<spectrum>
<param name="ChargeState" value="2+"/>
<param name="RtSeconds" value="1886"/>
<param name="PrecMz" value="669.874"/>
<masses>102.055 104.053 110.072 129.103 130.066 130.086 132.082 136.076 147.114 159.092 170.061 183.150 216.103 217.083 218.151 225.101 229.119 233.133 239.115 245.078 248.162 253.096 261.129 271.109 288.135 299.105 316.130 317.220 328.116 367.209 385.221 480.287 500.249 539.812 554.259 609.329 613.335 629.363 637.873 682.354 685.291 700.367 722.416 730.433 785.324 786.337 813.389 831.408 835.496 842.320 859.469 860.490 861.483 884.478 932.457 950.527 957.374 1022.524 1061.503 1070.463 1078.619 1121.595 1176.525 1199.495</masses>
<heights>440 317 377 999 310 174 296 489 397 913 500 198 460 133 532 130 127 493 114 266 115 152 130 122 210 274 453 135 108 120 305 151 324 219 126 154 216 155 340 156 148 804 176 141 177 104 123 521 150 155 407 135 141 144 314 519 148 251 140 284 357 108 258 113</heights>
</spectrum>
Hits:
  M[Oxidation]LKDLIEYVAK (99%)
Mods: oxidation on M1
Formula: C61H103N13O18S
Calculated monoisotopic mass: 1337.7265 Da
Interpreted peaks:
147.114,y1
218.151,y2
317.220,y3
480.287,y4
609.329,y5
722.416,y6
835.496,y7
950.527,y8
1078.619,y9
539.812,y9(2+)
261.129,b2
859.469,b7
1022.524,b8
1121.595,b9
129.103,y1-H2O
130.086,y1-NH3
233.133,a2
637.873,parent-CH4SO(2+)
102.055,immonium E
104.053,immonium M
136.076,immonium Y
Looks chimeric with: WEIDPSHAYNDGIDETMSIDHTK, charge 4, m/z 669.30; its peaks: y2 248.162, b2 316.130, y3 385.221, y4 500.249, y5 613.335, y6 700.367, y7 831.408, y8 932.457, y9 1061.503, y10 1176.525

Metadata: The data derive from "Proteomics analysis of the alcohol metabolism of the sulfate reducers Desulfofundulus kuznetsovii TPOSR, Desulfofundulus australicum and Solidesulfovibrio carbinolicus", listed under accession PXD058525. Conditions of this sample: material: cells; genotype: wild type; treatment: electron donor: methanol; dose: 20 mM; medium: sulfate basal medium with cobalt and vitamin B12; time: mid-exponential phase. Peptides were generated by digestion with trypsin. Tandem mass spectra were obtained on Orbitrap Exploris 480 by means of HCD fragmentation.